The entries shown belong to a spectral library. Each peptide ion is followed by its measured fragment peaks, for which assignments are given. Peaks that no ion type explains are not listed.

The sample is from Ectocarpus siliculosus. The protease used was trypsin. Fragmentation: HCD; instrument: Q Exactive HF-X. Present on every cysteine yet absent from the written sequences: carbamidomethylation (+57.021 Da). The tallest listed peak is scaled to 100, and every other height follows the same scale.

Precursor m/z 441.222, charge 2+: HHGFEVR
72.082 20 (imm V)
110.072 100 (imm H)
120.081 14 (imm F)
175.119 32 (y1)
274.187 27 (y2)
275.126 22 (b2)
372.693 50 (y6++)
607.320 46 (y5)
744.382 11 (y6)
Confidence: near certain, 98%